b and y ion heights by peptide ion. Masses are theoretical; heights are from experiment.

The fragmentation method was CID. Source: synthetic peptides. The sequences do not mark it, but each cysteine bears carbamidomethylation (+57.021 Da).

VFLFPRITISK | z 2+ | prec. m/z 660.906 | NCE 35
• 234.1448 — 13 = y2,
• 247.1441 — 35 = b2,
• 347.2289 — 4 = y3,
• 359.2345 — 1 = y6^2,
• 360.2282 — 25 = b3,
• 380.7289 — 1 = b6^2,
• 407.7609 — 8 = y7^2,
• 437.2709 — 3 = b7^2,
• 448.2766 — 4 = y4,
• 481.2951 — 20 = y8^2,
• 487.7947 — 1 = b8^2,
• 507.2966 — 5 = b4,
• 537.8372 — 61 = y9^2,
• 544.3368 — 1 = b9^2,
• 561.3607 — 3 = y5,
• 587.8528 — 1 = b10^2,
• 604.3494 — 4 = b5,
• 611.3713 — 25 = y10^2,
• 717.4617 — 3 = y6,
• 760.4504 — 4 = b6,
• 814.5145 — 100 = y7,
• 873.5345 — 4 = b7,
• 961.5829 — 48 = y8,
• 974.5822 — 11 = b8,
• 1074.6670 — 47 = y9,
• 1087.6663 — 33 = b9,
• 1174.6982 — 18 = b10,
• 1221.7354 — 2 = y10

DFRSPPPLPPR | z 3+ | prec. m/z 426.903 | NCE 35
• 175.1190 — 4 = y1,
• 185.1159 — 8 = y3^2,
• 210.1055 — 1 = b3^2,
• 263.1026 — 2 = b2,
• 272.1717 — 3 = y2,
• 290.1843 — 7 = y5^2,
• 302.1479 — 20 = b5^2,
• 338.7107 — 9 = y6^2,
• 350.6743 — 100 = b6^2,
• 369.2245 — 87 = y3,
• 387.2371 — 11 = y7^2,
• 399.2007 — 75 = b7^2,
• 419.2037 — 3 = b3,
• 455.7427 — 64 = b8^2,
• 482.3085 — 11 = y4,
• 504.2691 — 10 = b9^2,
• 506.2358 — 18 = b4,
• 508.8036 — 6 = y9^2,
• 552.7955 — 2 = b10^2,
• 579.3613 — 55 = y5,
• 582.3378 — 22 = y10^2,
• 603.2885 — 7 = b5,
• 676.4141 — 2 = y6,
• 700.3413 — 3 = b6,
• 773.4669 — 1 = y7,
• 910.4781 — 3 = b8,
• 1016.6000 — 1 = y9

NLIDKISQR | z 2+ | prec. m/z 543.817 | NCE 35
• 175.1190 — 4 = y1,
• 228.1343 — 21 = b2,
• 252.1505 — 1 = y4^2,
• 303.1775 — 4 = y2,
• 316.1979 — 8 = y5^2,
• 341.2183 — 27 = b3,
• 349.2158 — 1 = b6^2,
• 373.7114 — 13 = y6^2,
• 390.2096 — 40 = y3,
• 430.2534 — 67 = y7^2,
• 456.2453 — 9 = b4,
• 486.7955 — 17 = y8^2,
• 503.2936 — 41 = y4,
• 584.3402 — 2 = b5,
• 631.3886 — 47 = y5,
• 697.4243 — 11 = b6,
• 746.4155 — 100 = y6,
• 784.4564 — 2 = b7,
• 859.4996 — 56 = y7,
• 912.5149 — 2 = b8,
• 972.5837 — 1 = y8

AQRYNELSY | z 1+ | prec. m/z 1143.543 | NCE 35
• 356.2041 — 9 = b3,
• 382.1973 — 1 = y3,
• 511.2399 — 2 = y4,
• 519.2674 — 7 = b4,
• 625.2828 — 1 = y5,
• 633.3104 — 21 = b5,
• 762.3529 — 100 = b6,
• 788.3461 — 3 = y6,
• 875.4370 — 28 = b7,
• 944.4472 — 47 = y7,
• 962.4690 — 43 = b8,
• 1072.5059 — 4 = y8

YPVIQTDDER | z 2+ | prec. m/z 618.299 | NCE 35
• 175.1190 — 2 = y1,
• 261.1234 — 12 = b2,
• 304.1616 — 74 = y2,
• 318.1352 — 1 = y5^2,
• 360.1918 — 20 = b3,
• 382.1645 — 1 = y6^2,
• 419.1885 — 11 = y3,
• 438.7065 — 3 = y7^2,
• 473.2758 — 18 = b4,
• 488.2407 — 3 = y8^2,
• 534.2155 — 8 = y4,
• 536.7671 — 50 = y9^2,
• 601.3344 — 16 = b5,
• 635.2631 — 30 = y5,
• 702.3821 — 2 = b6,
• 763.3217 — 61 = y6,
• 817.4091 — 10 = b7,
• 876.4058 — 71 = y7,
• 932.4360 — 100 = b8,
• 975.4742 — 37 = y8,
• 1061.4786 — 3 = b9,
• 1072.5270 — 5 = y9

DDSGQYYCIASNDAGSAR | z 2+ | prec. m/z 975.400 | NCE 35
• 318.0932 — 1 = b3,
• 333.1881 — 3 = y3,
• 375.1147 — 1 = b4,
• 390.2096 — 11 = y4,
• 461.2467 — 13 = y5,
• 481.2385 — 1 = y10^2,
• 503.1732 — 6 = b5,
• 561.2538 — 1 = y11^2,
• 576.2736 — 13 = y6,
• 666.2366 — 15 = b6,
• 690.3165 — 20 = y7,
• 724.3171 — 2 = y13^2,
• 777.3486 — 77 = y8,
• 788.3464 — 5 = y14^2,
• 816.8572 — 8 = y15^2,
• 829.2999 — 26 = b7,
• 848.3857 — 100 = y9,
• 860.3732 — 13 = y16^2,
• 917.8867 — 1 = y17^2,
• 961.4697 — 25 = y10,
• 989.3306 — 6 = b8,
• 1102.4146 — 33 = b9,
• 1121.5004 — 67 = y11,
• 1173.4517 — 30 = b10,
• 1260.4838 — 8 = b11,
• 1284.5637 — 47 = y12,
• 1374.5266 — 4 = b12,
• 1447.6271 — 24 = y13,
• 1489.5536 — 5 = b13,
• 1560.5907 — 7 = b14,
• 1575.6857 — 1 = y14,
• 1617.6122 — 3 = b15,
• 1632.7072 — 1 = y15,
• 1704.6442 — 2 = b16,
• 1719.7391 — 1 = y16,
• 1775.6813 — 2 = b17

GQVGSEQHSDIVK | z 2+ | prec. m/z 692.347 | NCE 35
• 186.0873 — 1 = b2,
• 246.1812 — 5 = y2,
• 285.1557 — 6 = b3,
• 342.1772 — 3 = b4,
• 359.2653 — 14 = y3,
• 412.1883 — 1 = b8^2,
• 429.2092 — 2 = b5,
• 474.2922 — 8 = y4,
• 478.2458 — 1 = y8^2,
• 513.2178 — 3 = b10^2,
• 521.7618 — 10 = y9^2,
• 550.2725 — 47 = y10^2,
• 558.2518 — 3 = b6,
• 561.3243 — 23 = y5,
• 569.7598 — 5 = b11^2,
• 599.8068 — 100 = y11^2,
• 619.2940 — 4 = b12^2,
• 663.8361 — 3 = y12^2,
• 686.3104 — 1 = b7,
• 698.3832 — 12 = y6,
• 823.3693 — 17 = b8,
• 826.4418 — 17 = y7,
• 910.4013 — 7 = b9,
• 955.4843 — 18 = y8,
• 1025.4282 — 21 = b10,
• 1042.5164 — 17 = y9,
• 1099.5378 — 66 = y10,
• 1138.5123 — 26 = b11,
• 1198.6062 — 27 = y11,
• 1237.5808 — 36 = b12

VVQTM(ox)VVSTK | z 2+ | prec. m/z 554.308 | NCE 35
• 199.1441 — 19 = b2,
• 248.1605 — 6 = y2,
• 267.1683 — 1 = y5^2,
• 327.2027 — 14 = b3,
• 335.1925 — 85 = y3,
• 340.6860 — 1 = y6^2,
• 391.2098 — 1 = y7^2,
• 428.2504 — 6 = b4,
• 434.2609 — 25 = y4,
• 455.2391 — 100 = y8^2,
• 504.7733 — 21 = y9^2,
• 533.3293 — 17 = y5,
• 575.2858 — 9 = b5,
• 674.3542 — 15 = b6,
• 680.3647 — 14 = y6,
• 773.4226 — 55 = b7,
• 781.4124 — 53 = y7,
• 860.4546 — 5 = b8,
• 909.4710 — 70 = y8,
• 961.5023 — 3 = b9,
• 1008.5394 — 1 = y9

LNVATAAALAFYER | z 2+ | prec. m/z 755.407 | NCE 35
• 228.1343 — 5 = b2,
• 304.1616 — 7 = y2,
• 327.2027 — 8 = b3,
• 398.2398 — 5 = b4,
• 435.2294 — 1 = y7^2,
• 467.2249 — 39 = y3,
• 499.2875 — 6 = b5,
• 506.2665 — 1 = y9^2,
• 556.7904 — 1 = y10^2,
• 570.3246 — 12 = b6,
• 592.3090 — 1 = y11^2,
• 614.2933 — 100 = y4,
• 641.3617 — 14 = b7,
• 641.8431 — 14 = y12^2,
• 685.3304 — 99 = y5,
• 698.8646 — 1 = y13^2,
• 712.3988 — 26 = b8,
• 798.4145 — 65 = y6,
• 825.4828 — 43 = b9,
• 869.4516 — 63 = y7,
• 896.5200 — 52 = b10,
• 940.4887 — 62 = y8,
• 1011.5258 — 32 = y9,
• 1043.5884 — 25 = b11,
• 1112.5735 — 35 = y10,
• 1183.6106 — 25 = y11,
• 1206.6517 — 9 = b12,
• 1282.6790 — 8 = y12,
• 1335.6943 — 5 = b13,
• 1396.7219 — 1 = y13

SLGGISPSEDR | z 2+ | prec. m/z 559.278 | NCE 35
• 175.1190 — 1 = y1,
• 201.1234 — 6 = b2,
• 258.1448 — 2 = b3,
• 290.1459 — 2 = y2,
• 302.1403 — 1 = y5^2,
• 315.1663 — 7 = b4,
• 345.6563 — 1 = y6^2,
• 402.1983 — 1 = y7^2,
• 419.1885 — 1 = y3,
• 428.2504 — 33 = b5,
• 430.7090 — 1 = y8^2,
• 459.2198 — 22 = y9^2,
• 506.2205 — 1 = y4,
• 515.2824 — 11 = b6,
• 603.2733 — 33 = y5,
• 612.3351 — 1 = b7,
• 690.3053 — 100 = y6,
• 699.3672 — 1 = b8,
• 803.3893 — 7 = y7,
• 828.4098 — 1 = b9,
• 860.4108 — 5 = y8,
• 917.4323 — 34 = y9,
• 943.4367 — 1 = b10,
• 1030.5164 — 1 = y10

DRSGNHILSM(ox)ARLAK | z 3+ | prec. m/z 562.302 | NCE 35
• 180.0873 — 1 = b3^2,
• 208.5981 — 1 = b4^2,
• 218.1499 — 3 = y2,
• 244.1712 — 10 = y4^2,
• 331.2340 — 3 = y3,
• 334.1490 — 28 = b6^2,
• 353.2074 — 2 = y6^2,
• 359.1674 — 3 = b3,
• 390.6910 — 33 = b7^2,
• 396.7234 — 7 = y7^2,
• 416.1888 — 11 = b4,
• 447.2330 — 34 = b8^2,
• 453.2655 — 9 = y8^2,
• 490.7491 — 51 = b9^2,
• 509.8075 — 30 = y9^2,
• 530.2318 — 100 = b5,
• 558.3722 — 1 = y5,
• 564.2667 — 1 = b10^2,
• 578.3370 — 3 = y10^2,
• 635.3585 — 24 = y11^2,
• 667.2906 — 35 = b6,
• 677.8359 — 15 = b12^2,
• 705.4076 — 15 = y6,
• 707.3852 — 12 = y13^2,
• 734.3779 — 10 = b13^2,
• 769.8964 — 31 = b14^2,
• 780.3748 — 4 = b7,
• 785.4357 — 2 = y14^2,
• 792.4396 — 20 = y7,
• 893.4588 — 8 = b8,
• 905.5237 — 27 = y8,
• 1018.6078 — 1 = y9,
• 1127.5262 — 1 = b10

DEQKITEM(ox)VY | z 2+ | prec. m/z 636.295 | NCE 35
• 182.0812 — 5 = y1,
• 245.0768 — 3 = b2,
• 281.1496 — 9 = y2,
• 358.1847 — 3 = b6^2,
• 373.1354 — 8 = b3,
• 422.7060 — 1 = b7^2,
• 428.1850 — 12 = y3,
• 450.2308 — 1 = y7^2,
• 496.2237 — 99 = b8^2,
• 501.2303 — 9 = b4,
• 514.2601 — 11 = y8^2,
• 545.7579 — 100 = b9^2,
• 557.2276 — 14 = y4,
• 578.7814 — 2 = y9^2,
• 614.3144 — 38 = b5,
• 658.2753 — 16 = y5,
• 715.3621 — 23 = b6,
• 771.3593 — 7 = y6,
• 844.4047 — 14 = b7,
• 899.4543 — 6 = y7,
• 991.4401 — 39 = b8,
• 1027.5128 — 4 = y8,
• 1090.5085 — 49 = b9

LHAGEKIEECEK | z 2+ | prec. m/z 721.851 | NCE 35
• 251.1503 — 53 = b2,
• 276.1554 — 3 = y2,
• 322.1874 — 21 = b3,
• 379.2088 — 2 = b4,
• 436.1860 — 22 = y3,
• 468.2288 — 1 = y7^2,
• 504.2614 — 1 = b9^2,
• 508.2514 — 17 = b5,
• 532.7501 — 1 = y8^2,
• 561.2608 — 1 = y9^2,
• 565.2286 — 21 = y4,
• 584.2768 — 2 = b10^2,
• 596.7794 — 35 = y10^2,
• 636.3464 — 11 = b6,
• 648.7981 — 10 = b11^2,
• 665.3088 — 70 = y11^2,
• 694.2712 — 23 = y5,
• 749.4304 — 11 = b7,
• 807.3553 — 30 = y6,
• 878.4730 — 24 = b8,
• 935.4503 — 26 = y7,
• 1007.5156 — 22 = b9,
• 1064.4928 — 9 = y8,
• 1121.5143 — 52 = y9,
• 1167.5463 — 6 = b10,
• 1192.5514 — 100 = y10,
• 1296.5889 — 12 = b11,
• 1329.6104 — 1 = y11

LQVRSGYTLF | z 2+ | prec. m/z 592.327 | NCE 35
• 166.0863 — 1 = y1,
• 242.1499 — 9 = b2,
• 279.1703 — 10 = y2,
• 341.2183 — 3 = b3,
• 380.2180 — 4 = y3,
• 402.7218 — 1 = b7^2,
• 422.2216 — 1 = y7^2,
• 453.2456 — 28 = b8^2,
• 471.7558 — 1 = y8^2,
• 497.3195 — 11 = b4,
• 509.7876 — 100 = b9^2,
• 535.7851 — 1 = y9^2,
• 543.2813 — 3 = y4,
• 584.3515 — 2 = b5,
• 600.3028 — 1 = y5,
• 641.3729 — 4 = b6,
• 687.3348 — 3 = y6,
• 804.4363 — 22 = b7,
• 843.4359 — 8 = y7,
• 905.4839 — 42 = b8,
• 942.5043 — 20 = y8,
• 1018.5680 — 25 = b9,
• 1070.5629 — 1 = y9